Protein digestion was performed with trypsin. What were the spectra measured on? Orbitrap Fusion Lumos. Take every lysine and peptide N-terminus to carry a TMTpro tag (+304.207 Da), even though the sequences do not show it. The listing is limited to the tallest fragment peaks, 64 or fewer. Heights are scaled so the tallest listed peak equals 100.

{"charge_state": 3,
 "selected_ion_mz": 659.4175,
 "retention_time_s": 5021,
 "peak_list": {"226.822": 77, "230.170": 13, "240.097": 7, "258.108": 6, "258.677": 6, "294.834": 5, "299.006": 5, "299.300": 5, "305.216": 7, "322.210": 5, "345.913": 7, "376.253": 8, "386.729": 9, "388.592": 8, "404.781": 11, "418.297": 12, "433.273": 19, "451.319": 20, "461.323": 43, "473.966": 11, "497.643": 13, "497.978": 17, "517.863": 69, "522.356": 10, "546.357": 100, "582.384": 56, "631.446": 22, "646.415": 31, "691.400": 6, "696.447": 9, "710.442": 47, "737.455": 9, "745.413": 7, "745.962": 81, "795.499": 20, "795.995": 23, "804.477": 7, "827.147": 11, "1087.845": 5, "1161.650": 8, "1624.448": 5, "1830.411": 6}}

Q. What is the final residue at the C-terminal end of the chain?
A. L/I, that is, leucine or isoleucine.

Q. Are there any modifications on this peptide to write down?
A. None to report.

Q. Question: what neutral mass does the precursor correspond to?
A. It is 1975.231 Da, since (m/z − 1.00728) × 3 gives that value.

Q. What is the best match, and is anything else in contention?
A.
  AKLIEQQAVIAAL | very strong

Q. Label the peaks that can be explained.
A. int. EQ-H2O = 240.097, int. EQ = 258.108, cleaved tag = 305.216, b1 = 376.253, b2++ = 404.781, b3++ = 461.323, b4++ = 517.863, b5++ = 582.384, b6++ = 646.415, b7++ = 710.442, b8-NH3++ = 737.455, b8++ = 745.962, b9++ = 795.499, b9++ iso1 = 795.995

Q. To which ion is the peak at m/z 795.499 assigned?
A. m/z: 795.499 | Ion: b9++ | Description: the first 9 residues (AKLIEQQAV), charge 2+

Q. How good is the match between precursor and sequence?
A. The calculated m/z is 659.4182, so the error is -1.0 ppm.

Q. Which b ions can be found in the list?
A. b1, b2, b3, b4, b5, b6, b7, b8 and b9.

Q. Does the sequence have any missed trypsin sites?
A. 1, C-terminal to K2.